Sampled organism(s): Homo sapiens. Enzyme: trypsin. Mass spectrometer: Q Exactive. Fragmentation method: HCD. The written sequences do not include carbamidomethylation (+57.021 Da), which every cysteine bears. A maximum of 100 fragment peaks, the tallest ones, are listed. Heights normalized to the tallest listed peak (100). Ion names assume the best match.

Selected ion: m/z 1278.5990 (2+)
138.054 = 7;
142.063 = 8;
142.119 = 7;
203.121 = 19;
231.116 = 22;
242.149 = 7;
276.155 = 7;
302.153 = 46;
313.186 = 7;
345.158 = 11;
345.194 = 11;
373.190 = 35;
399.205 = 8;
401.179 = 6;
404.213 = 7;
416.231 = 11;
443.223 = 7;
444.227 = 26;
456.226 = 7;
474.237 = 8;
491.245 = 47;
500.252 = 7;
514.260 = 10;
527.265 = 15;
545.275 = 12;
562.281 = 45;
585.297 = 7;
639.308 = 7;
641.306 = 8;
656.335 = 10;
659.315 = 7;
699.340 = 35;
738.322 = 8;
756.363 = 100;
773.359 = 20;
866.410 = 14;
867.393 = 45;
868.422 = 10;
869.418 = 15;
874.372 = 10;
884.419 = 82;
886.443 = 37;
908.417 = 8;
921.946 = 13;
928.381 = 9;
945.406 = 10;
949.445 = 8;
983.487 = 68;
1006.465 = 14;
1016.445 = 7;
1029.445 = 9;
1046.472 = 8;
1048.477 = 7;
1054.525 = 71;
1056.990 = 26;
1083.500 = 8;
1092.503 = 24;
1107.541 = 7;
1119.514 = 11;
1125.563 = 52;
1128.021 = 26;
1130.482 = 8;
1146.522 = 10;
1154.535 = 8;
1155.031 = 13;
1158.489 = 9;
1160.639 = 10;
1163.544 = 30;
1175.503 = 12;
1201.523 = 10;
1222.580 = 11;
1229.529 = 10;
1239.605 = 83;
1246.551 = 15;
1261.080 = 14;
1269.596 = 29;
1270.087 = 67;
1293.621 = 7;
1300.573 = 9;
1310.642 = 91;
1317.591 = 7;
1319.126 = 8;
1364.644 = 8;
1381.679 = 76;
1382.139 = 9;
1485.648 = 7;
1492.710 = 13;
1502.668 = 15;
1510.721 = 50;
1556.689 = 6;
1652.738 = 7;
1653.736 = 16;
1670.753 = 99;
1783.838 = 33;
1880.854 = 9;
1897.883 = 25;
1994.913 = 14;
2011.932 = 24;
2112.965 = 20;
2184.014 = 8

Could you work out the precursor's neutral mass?
The expression (m/z − 1.00728) × 2 evaluates to 2555.183 Da.

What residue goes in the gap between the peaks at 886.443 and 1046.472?
The gap equals 160.029 and corresponds to cysteine (C) with carbamidomethylation, which has a residue mass of 160.031.

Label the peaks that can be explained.
276.155 = y2, 404.213 = y3, 491.245 = y4, 562.281 = y5, 699.340 = y6, 756.363 = y7, 884.419 = y8, 983.487 = y9, 1054.525 = y10, 1125.563 = y11, 1239.605 = y12, 1310.642 = y13, 1381.679 = y14, 1510.721 = y15, 1670.753 = y16, 1783.838 = y17, 1897.883 = y18, 949.445 = y18^2, 2011.932 = y19, 1006.465 = y19^2, 2112.965 = y20, 1056.990 = y20^2, 2184.014 = y21, 1092.503 = y21^2, 1128.021 = y22^2, 1163.544 = y23^2, 231.116 = b2, 302.153 = b3, 373.190 = b4, 444.227 = b5, 545.275 = b6, 659.315 = b7, 773.359 = b8, 886.443 = b9, 1046.472 = b10, 1246.551 = b12, 1317.591 = b13, 1502.668 = b15, 1994.913 = b20, 866.410 = y8-H2O, 867.393 = y8-NH3, 1222.580 = y12-NH3, 1293.621 = y13-NH3, 1364.644 = y14-NH3, 1492.710 = y15-H2O, 1652.738 = y16-H2O, 1653.736 = y16-NH3, 1880.854 = y18-NH3, 1048.477 = y20-NH3^2, 1083.500 = y21-H2O^2, 1119.514 = y22-NH3^2, 1154.535 = y23-H2O^2, 1155.031 = y23-NH3^2, 527.265 = b6-H2O, 641.306 = b7-H2O, 869.418 = b9-NH3, 1029.445 = b10-NH3, 1158.489 = b11-NH3, 1229.529 = b12-NH3, 1300.573 = b13-NH3, 1485.648 = b15-NH3, 1556.689 = b16-NH3, 203.121 = a2, 345.194 = a4, 416.231 = a5, 1269.596 = precursor-H2O^2, 1270.087 = precursor-NH3^2, 242.149 = internal-VAA, 313.186 = internal-VAAA, 401.179 = internal-ATNN, 443.223 = internal-TNNL

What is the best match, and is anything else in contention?
#1 MVAAATNNLCEAANAAVQGHASQEK - secure

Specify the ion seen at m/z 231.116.
The signal at m/z 231.116 corresponds to b2, namely the first 2 residues (MV), charge 1+.